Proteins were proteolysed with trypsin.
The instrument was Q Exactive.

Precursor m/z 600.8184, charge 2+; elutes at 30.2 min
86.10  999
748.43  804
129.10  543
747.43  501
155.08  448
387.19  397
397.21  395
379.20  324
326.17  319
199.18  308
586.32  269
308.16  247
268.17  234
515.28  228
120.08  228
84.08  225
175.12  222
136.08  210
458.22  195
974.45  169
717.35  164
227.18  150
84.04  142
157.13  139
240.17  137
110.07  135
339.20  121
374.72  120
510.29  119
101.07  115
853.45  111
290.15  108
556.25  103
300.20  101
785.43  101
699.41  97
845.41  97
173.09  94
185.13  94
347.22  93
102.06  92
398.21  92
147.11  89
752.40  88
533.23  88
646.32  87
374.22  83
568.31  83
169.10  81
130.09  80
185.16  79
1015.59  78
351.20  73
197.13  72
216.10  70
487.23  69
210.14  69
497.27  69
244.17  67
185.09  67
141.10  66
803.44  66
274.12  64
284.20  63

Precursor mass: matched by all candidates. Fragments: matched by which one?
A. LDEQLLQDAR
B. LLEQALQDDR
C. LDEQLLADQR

B (LLEQALQDDR).

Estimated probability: 99%
Explained peaks: imm E-18 (84.04); imm L/I (86.10); imm Q (101.07); imm E (102.06); y1 (175.12); a2 (199.18); b2 (227.18); y2 (290.15); y4 (533.23); y5 (646.32); y6 (717.35); y7 (845.41); y8 (974.45)